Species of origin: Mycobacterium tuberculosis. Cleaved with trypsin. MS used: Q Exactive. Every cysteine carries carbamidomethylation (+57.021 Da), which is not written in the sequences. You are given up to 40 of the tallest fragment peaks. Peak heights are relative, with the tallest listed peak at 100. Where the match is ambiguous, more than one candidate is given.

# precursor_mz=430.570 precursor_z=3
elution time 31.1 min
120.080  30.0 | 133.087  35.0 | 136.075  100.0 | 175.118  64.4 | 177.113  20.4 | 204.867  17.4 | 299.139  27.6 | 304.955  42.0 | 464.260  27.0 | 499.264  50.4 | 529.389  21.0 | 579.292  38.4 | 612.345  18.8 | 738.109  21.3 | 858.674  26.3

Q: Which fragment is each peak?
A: y1 +R = 175.118; y4 +AAF = 464.260; y5 +D = 579.292; b4 = 499.264; b5 +I = 612.345; b2-NH3²⁺ = 120.080

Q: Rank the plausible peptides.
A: VRNEIVDAAFR (confidence 99%)

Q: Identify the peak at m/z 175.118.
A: m/z 175.118 is identified as y1, representing the last residue (R), charge 1+.

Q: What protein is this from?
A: AsnC family transcriptional regulator (CAB90_03421, A0A2I7WBF5), residues 60 to 70 (shared; other genes: 1).